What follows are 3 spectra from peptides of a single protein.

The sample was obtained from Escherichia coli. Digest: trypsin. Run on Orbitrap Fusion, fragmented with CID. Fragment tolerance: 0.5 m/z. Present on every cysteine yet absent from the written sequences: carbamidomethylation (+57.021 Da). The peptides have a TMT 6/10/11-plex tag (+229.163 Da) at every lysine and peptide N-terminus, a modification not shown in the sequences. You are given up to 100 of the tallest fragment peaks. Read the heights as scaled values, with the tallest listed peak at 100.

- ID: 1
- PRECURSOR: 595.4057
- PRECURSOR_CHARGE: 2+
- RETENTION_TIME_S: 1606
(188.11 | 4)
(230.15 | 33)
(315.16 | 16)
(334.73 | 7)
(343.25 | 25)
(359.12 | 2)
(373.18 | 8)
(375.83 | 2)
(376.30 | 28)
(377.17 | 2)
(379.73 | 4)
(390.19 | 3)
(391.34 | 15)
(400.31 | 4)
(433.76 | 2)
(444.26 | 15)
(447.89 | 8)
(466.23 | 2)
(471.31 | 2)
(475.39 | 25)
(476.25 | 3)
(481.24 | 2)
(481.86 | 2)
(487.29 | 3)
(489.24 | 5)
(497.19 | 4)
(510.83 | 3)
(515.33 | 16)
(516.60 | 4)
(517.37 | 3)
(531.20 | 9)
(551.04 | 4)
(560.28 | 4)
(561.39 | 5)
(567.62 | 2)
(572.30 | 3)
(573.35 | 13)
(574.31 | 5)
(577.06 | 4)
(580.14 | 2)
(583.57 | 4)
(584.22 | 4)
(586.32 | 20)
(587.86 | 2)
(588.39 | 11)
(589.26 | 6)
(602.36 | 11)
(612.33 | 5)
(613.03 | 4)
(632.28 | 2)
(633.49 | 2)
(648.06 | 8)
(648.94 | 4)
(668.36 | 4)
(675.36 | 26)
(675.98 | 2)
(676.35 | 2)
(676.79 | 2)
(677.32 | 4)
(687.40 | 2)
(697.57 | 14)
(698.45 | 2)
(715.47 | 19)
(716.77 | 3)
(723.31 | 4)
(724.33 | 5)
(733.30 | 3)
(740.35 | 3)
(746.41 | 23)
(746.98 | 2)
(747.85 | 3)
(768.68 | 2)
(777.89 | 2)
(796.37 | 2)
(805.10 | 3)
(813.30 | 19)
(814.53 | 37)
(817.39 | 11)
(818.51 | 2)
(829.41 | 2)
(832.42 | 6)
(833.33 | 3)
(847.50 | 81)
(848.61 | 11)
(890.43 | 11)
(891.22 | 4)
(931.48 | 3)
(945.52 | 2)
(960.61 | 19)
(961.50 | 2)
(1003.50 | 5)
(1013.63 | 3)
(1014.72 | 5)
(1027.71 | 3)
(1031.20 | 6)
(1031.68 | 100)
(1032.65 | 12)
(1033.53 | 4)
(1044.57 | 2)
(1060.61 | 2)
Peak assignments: a1 315.16 | b1 343.25 | y1 376.30 | y1 isotope 377.17 | b2 444.26 | y2 475.39 | y2 isotope 476.25 | a3 487.29 | b3 515.33 | precursor-H2O^2 586.32 | y3 588.39 | b4 602.36 | y4 675.36 | b5 715.47 | y5 746.41 | b6 814.53 | y6 847.50 | y6 isotope 848.61
Peptide call: ITASLVK - confident, 99%

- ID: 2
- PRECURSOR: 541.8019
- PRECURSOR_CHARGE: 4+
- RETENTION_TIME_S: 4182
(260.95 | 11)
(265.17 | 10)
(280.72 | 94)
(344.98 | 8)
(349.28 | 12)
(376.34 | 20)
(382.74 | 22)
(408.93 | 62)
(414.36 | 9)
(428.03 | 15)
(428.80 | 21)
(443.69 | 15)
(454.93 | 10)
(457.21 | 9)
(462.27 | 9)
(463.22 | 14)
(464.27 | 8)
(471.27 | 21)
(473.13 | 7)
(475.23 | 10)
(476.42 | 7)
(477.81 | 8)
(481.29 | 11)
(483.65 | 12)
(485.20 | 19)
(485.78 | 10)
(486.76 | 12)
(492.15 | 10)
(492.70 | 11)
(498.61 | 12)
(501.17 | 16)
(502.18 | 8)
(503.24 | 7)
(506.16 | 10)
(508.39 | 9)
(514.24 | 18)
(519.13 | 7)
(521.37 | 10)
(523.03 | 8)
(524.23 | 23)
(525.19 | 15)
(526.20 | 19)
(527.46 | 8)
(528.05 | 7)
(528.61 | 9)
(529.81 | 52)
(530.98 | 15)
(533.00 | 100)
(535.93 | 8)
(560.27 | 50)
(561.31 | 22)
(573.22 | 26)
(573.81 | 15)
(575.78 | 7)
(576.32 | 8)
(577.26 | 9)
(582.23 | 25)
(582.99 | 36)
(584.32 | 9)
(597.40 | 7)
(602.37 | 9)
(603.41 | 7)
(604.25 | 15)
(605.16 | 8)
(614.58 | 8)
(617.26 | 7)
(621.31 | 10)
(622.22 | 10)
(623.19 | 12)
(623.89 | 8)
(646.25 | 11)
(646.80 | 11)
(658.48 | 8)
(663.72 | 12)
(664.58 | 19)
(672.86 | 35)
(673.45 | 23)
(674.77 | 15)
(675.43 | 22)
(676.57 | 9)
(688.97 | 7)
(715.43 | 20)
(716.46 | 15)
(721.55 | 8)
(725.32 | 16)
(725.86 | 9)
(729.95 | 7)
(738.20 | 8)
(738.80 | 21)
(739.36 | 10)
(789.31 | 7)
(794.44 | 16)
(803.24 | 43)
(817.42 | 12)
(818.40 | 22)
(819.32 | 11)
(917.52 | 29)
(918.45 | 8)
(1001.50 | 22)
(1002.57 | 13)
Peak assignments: y3^2 280.72 | y1 376.34 | b6^2 408.93 | y2 463.22 | y3 560.27 | y3 isotope 561.31 | y8^2 582.23 | b4-H2O 584.32 | b4 602.37 | y9^2 646.25 | b11^2 672.86 | y10^2 674.77 | b5 715.43 | y11^2 725.32 | b13^2 803.24 | b8 1001.50 | b8 isotope 1002.57
Peptide call: GEVSLTGQPFVMEPSK - confident, 99%

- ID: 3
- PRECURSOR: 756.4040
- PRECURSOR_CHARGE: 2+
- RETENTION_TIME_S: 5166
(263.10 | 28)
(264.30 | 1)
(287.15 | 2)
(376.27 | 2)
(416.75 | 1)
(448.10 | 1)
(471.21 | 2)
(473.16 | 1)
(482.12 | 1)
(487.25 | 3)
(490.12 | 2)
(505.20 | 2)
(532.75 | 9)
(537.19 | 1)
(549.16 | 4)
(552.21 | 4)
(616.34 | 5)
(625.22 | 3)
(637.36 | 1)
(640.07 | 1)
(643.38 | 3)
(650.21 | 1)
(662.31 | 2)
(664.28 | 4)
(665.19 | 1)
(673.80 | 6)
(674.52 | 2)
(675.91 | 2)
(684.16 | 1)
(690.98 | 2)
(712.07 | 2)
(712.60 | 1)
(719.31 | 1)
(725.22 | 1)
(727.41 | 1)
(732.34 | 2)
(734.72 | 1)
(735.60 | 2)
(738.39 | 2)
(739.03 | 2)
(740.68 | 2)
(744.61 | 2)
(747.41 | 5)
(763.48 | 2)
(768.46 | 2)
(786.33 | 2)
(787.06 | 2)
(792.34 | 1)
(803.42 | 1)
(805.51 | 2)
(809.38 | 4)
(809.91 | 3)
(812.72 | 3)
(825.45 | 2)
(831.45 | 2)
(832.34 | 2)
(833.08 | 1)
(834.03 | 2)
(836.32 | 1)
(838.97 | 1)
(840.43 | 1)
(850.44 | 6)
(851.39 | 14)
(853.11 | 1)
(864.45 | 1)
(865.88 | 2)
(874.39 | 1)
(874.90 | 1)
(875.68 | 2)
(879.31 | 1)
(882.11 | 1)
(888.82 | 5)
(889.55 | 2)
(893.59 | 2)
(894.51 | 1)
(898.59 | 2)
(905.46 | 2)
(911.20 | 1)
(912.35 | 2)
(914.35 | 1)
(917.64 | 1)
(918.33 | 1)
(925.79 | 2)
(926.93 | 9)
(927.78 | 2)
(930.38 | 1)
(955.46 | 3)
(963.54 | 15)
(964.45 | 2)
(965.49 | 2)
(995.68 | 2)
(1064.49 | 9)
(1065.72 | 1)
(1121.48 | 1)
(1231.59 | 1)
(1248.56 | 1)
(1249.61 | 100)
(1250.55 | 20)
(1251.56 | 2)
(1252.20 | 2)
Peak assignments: y2 263.10 | y5 549.16 | b4 664.28 | b4 isotope 665.19 | y7-NH3 732.34 | precursor-H2O^2 747.41 | b5 763.48 | b6-H2O 832.34 | b6 850.44 | b7 963.54 | b7 isotope 964.45 | b8 1064.49 | b10 1249.61 | b10 isotope 1250.55
Peptide call: FTGEVSLTGQPF - confident, 99%

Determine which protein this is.
Elongation factor Ts (tsf, P0A6P3).

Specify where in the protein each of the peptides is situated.
ITASLVK (4-10), FTGEVSLTGQPF (223-234), GEVSLTGQPFVMEPSK (225-240).

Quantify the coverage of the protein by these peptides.
25/283 residues (9%).